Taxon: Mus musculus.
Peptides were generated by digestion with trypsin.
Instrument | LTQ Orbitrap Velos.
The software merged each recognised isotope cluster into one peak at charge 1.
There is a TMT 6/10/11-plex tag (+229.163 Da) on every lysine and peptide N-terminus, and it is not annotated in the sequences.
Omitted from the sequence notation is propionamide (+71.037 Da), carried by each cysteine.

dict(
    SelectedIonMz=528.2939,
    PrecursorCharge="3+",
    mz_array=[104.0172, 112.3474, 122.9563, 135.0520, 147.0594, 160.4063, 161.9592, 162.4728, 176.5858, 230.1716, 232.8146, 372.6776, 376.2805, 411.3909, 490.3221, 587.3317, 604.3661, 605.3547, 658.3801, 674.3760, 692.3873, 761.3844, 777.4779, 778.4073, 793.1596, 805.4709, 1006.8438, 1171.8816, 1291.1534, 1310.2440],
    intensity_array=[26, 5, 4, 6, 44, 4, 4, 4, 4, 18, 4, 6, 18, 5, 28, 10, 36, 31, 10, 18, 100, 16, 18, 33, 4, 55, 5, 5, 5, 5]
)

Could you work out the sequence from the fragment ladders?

The neutral mass of the precursor (m/z 528.2939, 3+) is 1581.860 Da.

y ladder as read from the C-terminus, with water plus a proton (19.018) as the base:
y1 376.2805: +357.2627 = K(+229.16)
y3 604.3661: +228.0856 = a gap that could be M + P, or N + N
y4 778.4073: +174.0412 = C(+71.04)
Subtract the last y ion from the whole peptide (MH+): 804.46 = a stretch that the mass alone does not identify

Here is the b series, read from the N-terminus and starting from a proton (1.007):
b2 490.3221: +489.3148 = a gap that could be F + L/I, after taking off the terminal +229.16
b3 605.3547: +115.0326 = D
b4 692.3873: +87.0326 = S
b5 805.4709: +113.0836 = L/I

Partial sequence: <489.3148>DSLC<228.0856>K. Leu and Ile weigh the same, so both are written L.

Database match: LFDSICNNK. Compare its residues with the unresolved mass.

The gap of 489.3148 is (+229.16)-LF, calculated 489.315.
The gap of 228.0856 is NN, calculated 228.086.
The peptide's calculated mass is 1581.859 Da.

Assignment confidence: 99%
Ions assigned: 230.1716 (cleaved tag), 376.2805 (y1), 490.3221 (b2), 604.3661 (y3), 605.3547 (b3), 674.3760 (b4-H2O), 692.3873 (b4), 761.3844 (y4-NH3), 777.4779 (a5), 778.4073 (y4), 805.4709 (b5)